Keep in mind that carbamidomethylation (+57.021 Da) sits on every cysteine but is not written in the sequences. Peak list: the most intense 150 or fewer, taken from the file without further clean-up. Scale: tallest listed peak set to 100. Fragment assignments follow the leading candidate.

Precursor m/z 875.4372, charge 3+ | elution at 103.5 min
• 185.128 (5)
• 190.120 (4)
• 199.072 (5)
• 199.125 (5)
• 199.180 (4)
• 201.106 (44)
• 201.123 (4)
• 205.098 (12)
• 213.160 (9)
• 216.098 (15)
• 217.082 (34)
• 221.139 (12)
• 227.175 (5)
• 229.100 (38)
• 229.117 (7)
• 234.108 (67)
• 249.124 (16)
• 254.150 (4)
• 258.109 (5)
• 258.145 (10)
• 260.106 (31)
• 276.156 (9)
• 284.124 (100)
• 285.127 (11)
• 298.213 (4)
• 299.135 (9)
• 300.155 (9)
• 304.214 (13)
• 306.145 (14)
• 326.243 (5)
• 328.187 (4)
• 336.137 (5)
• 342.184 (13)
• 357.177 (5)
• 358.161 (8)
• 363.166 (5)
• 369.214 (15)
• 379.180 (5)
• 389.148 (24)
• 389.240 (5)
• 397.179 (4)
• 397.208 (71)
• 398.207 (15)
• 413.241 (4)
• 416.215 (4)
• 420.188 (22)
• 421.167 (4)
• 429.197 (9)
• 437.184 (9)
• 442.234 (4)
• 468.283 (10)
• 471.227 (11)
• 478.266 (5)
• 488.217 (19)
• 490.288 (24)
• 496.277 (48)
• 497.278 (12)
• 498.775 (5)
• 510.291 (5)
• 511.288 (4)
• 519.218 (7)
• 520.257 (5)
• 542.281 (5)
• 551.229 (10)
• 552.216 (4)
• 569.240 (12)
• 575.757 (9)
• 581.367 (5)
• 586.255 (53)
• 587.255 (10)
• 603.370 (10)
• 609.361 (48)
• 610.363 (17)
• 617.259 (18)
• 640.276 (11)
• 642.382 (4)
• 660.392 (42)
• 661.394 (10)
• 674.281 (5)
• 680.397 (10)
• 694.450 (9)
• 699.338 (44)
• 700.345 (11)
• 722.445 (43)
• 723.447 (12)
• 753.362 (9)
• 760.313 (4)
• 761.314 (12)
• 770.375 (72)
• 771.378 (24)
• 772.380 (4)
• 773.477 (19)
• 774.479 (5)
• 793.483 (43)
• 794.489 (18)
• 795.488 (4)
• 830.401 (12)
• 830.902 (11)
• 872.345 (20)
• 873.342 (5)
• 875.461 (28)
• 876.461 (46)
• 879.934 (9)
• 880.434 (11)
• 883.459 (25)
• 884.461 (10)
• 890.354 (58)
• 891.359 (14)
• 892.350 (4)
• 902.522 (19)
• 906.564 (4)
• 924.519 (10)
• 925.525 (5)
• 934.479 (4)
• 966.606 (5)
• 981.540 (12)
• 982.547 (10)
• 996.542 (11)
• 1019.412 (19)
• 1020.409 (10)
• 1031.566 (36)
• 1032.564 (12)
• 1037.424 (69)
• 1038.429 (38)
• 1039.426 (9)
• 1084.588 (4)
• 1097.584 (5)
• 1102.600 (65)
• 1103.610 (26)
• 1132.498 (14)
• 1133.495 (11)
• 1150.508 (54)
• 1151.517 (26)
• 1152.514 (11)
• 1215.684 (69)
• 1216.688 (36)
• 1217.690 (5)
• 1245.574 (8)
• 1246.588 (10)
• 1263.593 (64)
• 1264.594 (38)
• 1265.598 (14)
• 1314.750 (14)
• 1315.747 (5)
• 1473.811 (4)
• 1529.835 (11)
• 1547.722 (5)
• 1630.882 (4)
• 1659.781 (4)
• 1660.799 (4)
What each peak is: [(234.108, "y2"), (569.240, "y5"), (640.276, "y6"), (753.362, "y7"), (260.106, "b2"), (389.148, "b3"), (488.217, "b4"), (617.259, "b5"), (674.281, "b6"), (761.314, "b7"), (890.354, "b8"), (1037.424, "b9"), (1150.508, "b10"), (1263.593, "b11"), (1659.781, "b15"), (216.098, "y2-H2O"), (217.082, "y2-NH3"), (363.166, "y3-H2O"), (420.188, "y4-H2O"), (421.167, "y4-NH3"), (551.229, "y5-H2O"), (552.216, "y5-NH3"), (872.345, "b8-H2O"), (1019.412, "b9-H2O"), (1132.498, "b10-H2O"), (1245.574, "b11-H2O"), (284.124, "internal PAD"), (298.213, "internal LLA"), (300.155, "internal ADL"), (306.145, "internal GFT"), (326.243, "internal LVL"), (328.187, "internal DLV"), (336.137, "internal MGF"), (357.177, "internal QEV"), (358.161, "internal EVE"), (397.208, "internal LPAD"), (437.184, "internal MGFT"), (496.277, "internal PADLV"), (609.361, "internal PADLVL"), (285.127, "internal PAD 13C"), (398.207, "internal LPAD 13C"), (497.278, "internal PADLV 13C"), (610.363, "internal PADLVL 13C"), (873.342, "b8-H2O 13C"), (891.359, "b8 13C"), (1020.409, "b9-H2O 13C"), (1038.429, "b9 13C"), (1039.426, "b9 13C2"), (1133.495, "b10-H2O 13C"), (1151.517, "b10 13C"), (1152.514, "b10 13C2"), (1264.594, "b11 13C"), (1265.598, "b11 13C2")]
Possible identities:
* MQEVEGSEFILPADLVLLAMGFTN | 99%
Molecular formula: C118H186N26O37S2
Precursor mass error: -0.6 ppm
Matched intensity: 46%
Protein's organism: Cupriavidus necator
Measured neutral mass: 2623.290 Da
Cleavage: one end was not made by the enzyme
Residues the ladder does not order: M1-Q2, P12-L15, V16-L17, M20-F22, T23-N24

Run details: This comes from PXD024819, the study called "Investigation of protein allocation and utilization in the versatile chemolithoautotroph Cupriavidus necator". The sample analysed here came from Cupriavidus necator H16. The protease used was trypsin. The instrument was Q Exactive HF, and the fragmentation method was HCD.